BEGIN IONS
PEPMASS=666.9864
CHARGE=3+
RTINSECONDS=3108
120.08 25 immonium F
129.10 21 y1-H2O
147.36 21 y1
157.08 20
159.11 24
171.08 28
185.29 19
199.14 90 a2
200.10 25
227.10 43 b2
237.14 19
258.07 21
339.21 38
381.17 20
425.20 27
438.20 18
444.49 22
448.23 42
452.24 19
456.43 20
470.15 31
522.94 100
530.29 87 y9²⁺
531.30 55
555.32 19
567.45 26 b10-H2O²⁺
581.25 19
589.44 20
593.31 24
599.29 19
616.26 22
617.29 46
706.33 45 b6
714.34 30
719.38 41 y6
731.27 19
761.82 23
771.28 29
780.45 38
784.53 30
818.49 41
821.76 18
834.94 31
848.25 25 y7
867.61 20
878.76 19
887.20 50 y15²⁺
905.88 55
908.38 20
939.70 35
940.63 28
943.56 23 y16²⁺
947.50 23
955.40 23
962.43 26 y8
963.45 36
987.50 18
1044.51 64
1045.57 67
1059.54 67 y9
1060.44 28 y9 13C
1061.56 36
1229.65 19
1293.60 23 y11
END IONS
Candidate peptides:
  ILVN[Deamidated]HQSFPNEENDVDK (prob. 65%)
  ILVNHQ[Deamidated]SFPNEENDVDK (prob. 30%)

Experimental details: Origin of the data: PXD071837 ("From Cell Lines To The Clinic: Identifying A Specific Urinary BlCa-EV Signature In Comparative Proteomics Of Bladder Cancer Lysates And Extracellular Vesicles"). The sample was taken from Homo sapiens. The peptides come from proteins digested with trypsin. Acquired on Orbitrap Eclipse with HCD. Fragment m/z values are accurate only to about 0.5.